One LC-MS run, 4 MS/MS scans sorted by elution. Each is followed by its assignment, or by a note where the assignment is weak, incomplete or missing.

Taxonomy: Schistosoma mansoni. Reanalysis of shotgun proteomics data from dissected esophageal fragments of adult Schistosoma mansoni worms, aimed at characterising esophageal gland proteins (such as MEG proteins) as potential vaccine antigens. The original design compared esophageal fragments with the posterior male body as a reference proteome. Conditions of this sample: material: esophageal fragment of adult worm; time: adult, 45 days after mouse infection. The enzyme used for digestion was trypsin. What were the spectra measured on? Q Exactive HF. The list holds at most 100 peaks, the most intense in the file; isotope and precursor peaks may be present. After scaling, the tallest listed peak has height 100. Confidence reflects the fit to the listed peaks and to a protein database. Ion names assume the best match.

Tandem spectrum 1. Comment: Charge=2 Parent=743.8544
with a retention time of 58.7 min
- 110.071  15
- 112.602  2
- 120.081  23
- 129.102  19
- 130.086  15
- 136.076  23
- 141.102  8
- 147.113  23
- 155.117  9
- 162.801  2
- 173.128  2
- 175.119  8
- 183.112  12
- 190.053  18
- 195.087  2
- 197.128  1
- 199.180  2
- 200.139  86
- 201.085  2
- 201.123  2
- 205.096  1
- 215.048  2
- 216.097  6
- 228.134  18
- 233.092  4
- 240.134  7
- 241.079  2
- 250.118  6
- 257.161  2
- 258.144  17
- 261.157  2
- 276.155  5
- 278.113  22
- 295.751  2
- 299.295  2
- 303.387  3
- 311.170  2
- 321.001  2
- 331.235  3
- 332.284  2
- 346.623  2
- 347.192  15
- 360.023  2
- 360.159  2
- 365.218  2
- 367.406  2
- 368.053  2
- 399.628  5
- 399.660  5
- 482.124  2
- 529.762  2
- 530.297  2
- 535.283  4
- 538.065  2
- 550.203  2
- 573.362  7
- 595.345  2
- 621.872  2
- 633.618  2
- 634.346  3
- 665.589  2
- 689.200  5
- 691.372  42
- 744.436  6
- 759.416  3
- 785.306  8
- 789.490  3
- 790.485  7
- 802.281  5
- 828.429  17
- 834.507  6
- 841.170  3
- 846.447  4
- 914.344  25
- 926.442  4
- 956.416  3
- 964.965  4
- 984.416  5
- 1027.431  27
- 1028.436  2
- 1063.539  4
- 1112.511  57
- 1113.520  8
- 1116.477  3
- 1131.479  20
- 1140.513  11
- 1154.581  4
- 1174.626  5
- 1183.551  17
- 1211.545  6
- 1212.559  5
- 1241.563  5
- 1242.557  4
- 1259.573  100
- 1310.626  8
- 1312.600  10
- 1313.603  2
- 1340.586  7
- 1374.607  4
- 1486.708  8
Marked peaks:
120.081: F immonium
129.102: y1-H2O
130.086: y1-NH3
147.113: y1
200.139: a2
201.085: internal AE
205.096: internal FG
228.134: b2
258.144: y2-H2O
261.157: internal IF
276.155: y2
347.192: y3
573.362: y5
785.306: b7
914.344: b8
926.442: y8
1027.431: b9
1028.436: b9 isotope
1112.511: y10
1113.520: y10 isotope
1140.513: b10
1183.551: a11
1211.545: b11
1212.559: b11 isotope
1241.563: y11-H2O
1242.557: y11-H2O isotope
1259.573: y11
1312.600: a12
1313.603: a12 isotope
1340.586: b12
1486.708: precursor
Top candidate: NIFGESDELIAEK and a sodium ion in place of a proton (+21.982 Da), position not fixed by the fragments
Confidence: 90%
Precursor neutral mass: 1485.694 Da

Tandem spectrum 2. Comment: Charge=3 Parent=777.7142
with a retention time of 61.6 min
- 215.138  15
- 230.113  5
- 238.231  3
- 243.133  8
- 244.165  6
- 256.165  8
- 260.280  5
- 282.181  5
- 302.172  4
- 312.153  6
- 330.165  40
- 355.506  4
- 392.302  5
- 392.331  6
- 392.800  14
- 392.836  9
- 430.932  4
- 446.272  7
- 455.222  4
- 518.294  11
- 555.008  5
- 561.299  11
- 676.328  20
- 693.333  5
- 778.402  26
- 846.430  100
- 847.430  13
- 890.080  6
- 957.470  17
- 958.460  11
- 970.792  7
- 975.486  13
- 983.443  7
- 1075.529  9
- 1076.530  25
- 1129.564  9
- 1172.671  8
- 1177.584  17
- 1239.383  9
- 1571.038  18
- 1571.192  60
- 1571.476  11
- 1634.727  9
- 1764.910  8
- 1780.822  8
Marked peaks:
230.113: internal AGT
256.165: b3
282.181: internal PLA
446.272: y4
561.299: y5
676.328: y6
846.430: y8
847.430: y8 isotope
957.470: y9-H2O
958.460: y9-NH3
975.486: y9
1076.530: y10
1177.584: y11
Top candidate: GVVPLAGTDNETTTQ[Deamidated]GLDDLASR
Confidence: 90%
Formula: C96H159N27O40; Precursor neutral mass: 2330.121 Da; Residues the ladder does not order: G1-V3, P4-T12, G16-L17, L20-R23

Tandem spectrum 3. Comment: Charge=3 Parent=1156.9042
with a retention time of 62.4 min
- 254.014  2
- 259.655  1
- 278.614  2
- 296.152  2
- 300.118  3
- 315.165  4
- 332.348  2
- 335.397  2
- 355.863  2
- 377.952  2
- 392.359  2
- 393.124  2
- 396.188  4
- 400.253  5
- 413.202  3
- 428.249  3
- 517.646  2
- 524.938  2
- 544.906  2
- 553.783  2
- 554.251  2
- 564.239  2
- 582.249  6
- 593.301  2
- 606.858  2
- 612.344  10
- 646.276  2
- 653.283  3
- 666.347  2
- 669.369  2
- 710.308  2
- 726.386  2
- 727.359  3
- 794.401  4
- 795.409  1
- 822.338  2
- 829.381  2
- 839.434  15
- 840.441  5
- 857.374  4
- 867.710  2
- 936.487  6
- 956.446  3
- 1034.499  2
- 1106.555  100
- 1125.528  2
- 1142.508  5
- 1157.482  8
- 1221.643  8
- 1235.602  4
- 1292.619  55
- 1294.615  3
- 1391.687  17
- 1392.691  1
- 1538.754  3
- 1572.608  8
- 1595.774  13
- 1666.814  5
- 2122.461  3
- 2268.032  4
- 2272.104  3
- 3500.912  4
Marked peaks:
300.118: internal P[Oxidation]GE
315.165: b4
396.188: internal P[Oxidation]GPQ
400.253: a5
413.202: internal LP[Oxidation]GE
428.249: b5
553.783: y12^2+
582.249: internal P[Oxidation]GPQGE
612.344: y6
669.369: y7
726.386: y8
727.359: b8
839.434: y9
840.441: y9 isotope
936.487: y10
1106.555: y12
1221.643: b14
1235.602: y13
1292.619: y14
1391.687: y15
1392.691: y15 isotope
1538.754: y16
1595.774: y17
1666.814: y18
Top candidate: GLSGLP[Oxidation]GEIGPVGAP[Oxidation]GPQGEAGFVGEP[Oxidation]GPP[Oxidation]GGP[Oxidation]GPIGR
Confidence: 35%
Competing matches: another sequence or form 65%
Precursor neutral mass: 3467.691 Da

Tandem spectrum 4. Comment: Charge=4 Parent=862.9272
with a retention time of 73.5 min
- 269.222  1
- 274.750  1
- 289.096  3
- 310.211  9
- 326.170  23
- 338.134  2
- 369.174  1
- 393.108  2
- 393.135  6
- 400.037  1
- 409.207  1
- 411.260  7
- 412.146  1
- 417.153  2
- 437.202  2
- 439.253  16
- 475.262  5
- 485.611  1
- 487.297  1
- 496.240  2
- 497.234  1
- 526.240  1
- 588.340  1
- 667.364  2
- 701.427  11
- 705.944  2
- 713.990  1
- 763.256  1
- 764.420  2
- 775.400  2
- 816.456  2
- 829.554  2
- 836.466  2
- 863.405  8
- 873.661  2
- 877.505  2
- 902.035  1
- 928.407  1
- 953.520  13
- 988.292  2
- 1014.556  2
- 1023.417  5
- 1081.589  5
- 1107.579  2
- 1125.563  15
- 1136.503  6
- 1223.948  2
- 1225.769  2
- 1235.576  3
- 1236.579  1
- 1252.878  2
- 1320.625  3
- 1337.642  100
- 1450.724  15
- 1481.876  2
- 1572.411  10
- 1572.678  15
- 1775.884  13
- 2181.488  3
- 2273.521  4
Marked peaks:
289.096: internal C[Carbamidomethyl]Q
310.211: internal LVP
326.170: internal VEP
417.153: internal C[Carbamidomethyl]QQ
439.253: internal PIVE
475.262: y4
588.340: y5
701.427: y6
775.400: y14^2+
816.456: y7
953.520: y8
1023.417: b9
1107.579: y20^2+
1125.563: y10
1136.503: b10
1235.576: b11
1236.579: b11 isotope
1320.625: y12-NH3
1337.642: y12
1450.724: y13
1775.884: y16
Top candidate: YASIC[Carbamidomethyl]QQN[Deamidated]GLVPIVEPEVLPDGDHDLLTAQR
Confidence: 80%
Competing matches: another sequence or form 20%
Precursor neutral mass: 3447.680 Da